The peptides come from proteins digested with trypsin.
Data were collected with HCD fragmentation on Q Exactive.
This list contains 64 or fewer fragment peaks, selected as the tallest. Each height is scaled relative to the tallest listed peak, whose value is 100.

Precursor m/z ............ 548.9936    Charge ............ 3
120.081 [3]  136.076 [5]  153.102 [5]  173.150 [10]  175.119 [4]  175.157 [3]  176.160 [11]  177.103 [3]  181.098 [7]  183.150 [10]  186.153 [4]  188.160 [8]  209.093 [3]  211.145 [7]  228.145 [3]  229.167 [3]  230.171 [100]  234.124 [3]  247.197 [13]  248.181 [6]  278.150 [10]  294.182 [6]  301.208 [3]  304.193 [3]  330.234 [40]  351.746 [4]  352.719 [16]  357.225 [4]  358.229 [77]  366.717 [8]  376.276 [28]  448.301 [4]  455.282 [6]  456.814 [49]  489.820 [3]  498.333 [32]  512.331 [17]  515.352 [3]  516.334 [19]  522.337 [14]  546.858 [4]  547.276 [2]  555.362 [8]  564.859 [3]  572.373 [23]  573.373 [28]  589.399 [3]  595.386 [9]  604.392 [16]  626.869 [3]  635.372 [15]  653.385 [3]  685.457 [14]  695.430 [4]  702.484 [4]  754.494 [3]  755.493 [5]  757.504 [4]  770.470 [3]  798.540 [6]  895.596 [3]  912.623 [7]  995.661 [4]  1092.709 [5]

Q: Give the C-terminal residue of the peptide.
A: K = lysine.

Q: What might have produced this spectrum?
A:
1. (+229.16)-QPPT(+79.97)PLLGRK(+229.16), probability 0.99

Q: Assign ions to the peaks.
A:
intact tag	230.171
b1	358.229
y6++	456.814
a1	330.234
y7-H3PO4++	498.333
y1	376.276
y3-NH3	572.373
precursor-H3PO4+++	516.334
b4-H3PO4	635.372
y4-NH3	685.457
int PL-CO	183.150
y9-H3PO4++	595.386
y6	912.623
int PL	211.145
y5-NH3	798.540
b2	455.282
y8-H3PO4	1092.709
y8-H3PO4++	546.858
y4++	351.746
y4	702.484
y7-H3PO4	995.661
y6-NH3++	448.301
y6-NH3	895.596
y3	589.399
y2-NH3	515.352

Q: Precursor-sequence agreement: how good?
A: m/z (calc) = 548.9916; error = +3.6 ppm.

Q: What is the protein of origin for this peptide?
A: Spectrin beta chain (Sptbn4, Q8VIE5), residues 2119 to 2128.

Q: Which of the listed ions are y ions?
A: y1, y3, y4 and y6.

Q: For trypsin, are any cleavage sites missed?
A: The number of missed sites is 1: after R9.